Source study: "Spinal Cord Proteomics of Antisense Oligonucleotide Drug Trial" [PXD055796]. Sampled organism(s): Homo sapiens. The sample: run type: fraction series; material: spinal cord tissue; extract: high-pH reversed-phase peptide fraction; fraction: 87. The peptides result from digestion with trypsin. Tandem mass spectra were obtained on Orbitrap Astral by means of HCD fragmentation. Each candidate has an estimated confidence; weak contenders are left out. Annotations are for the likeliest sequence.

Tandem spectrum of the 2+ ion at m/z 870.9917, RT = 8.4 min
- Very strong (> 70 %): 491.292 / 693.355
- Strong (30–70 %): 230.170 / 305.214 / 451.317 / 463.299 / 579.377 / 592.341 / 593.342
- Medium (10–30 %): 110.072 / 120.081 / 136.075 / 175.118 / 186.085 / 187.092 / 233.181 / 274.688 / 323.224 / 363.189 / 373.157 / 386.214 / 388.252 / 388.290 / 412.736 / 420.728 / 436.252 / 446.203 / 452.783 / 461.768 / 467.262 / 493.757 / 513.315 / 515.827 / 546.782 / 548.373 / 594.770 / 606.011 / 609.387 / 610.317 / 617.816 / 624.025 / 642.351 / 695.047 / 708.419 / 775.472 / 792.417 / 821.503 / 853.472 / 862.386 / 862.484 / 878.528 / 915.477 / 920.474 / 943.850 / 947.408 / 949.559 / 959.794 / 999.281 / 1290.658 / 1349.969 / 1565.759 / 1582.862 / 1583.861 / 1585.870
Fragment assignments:
ion	m/z
y1	451.317
y3	579.377
y4	708.419
y5	821.503
y6	878.528
y7	949.559
b1	491.292
b3	693.355
b4	792.417
b6	920.474
b10	1290.658
a1	463.299
prec-17(2+)	862.484
cleaved tag	305.214
Peptide candidates: {"(tmtpro)-WSDVAGLEGAK(tmtpro)": "99%"}
Modified residues: a TMTpro tag on the N-terminus and a TMTpro tag on K11
Formula: C66[13C]14H127N15[15N]4O23
Precursor error: -0.9 ppm
Cleavages seen: 8 of 10
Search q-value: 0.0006
Protein match: Vacuolar protein sorting-associated protein 4B (VPS4B, O75351)
Residues: 133-143
Precursor neutral mass: 1739.969 Da
Residues whose order the peaks leave open: S2-D3, G9-A10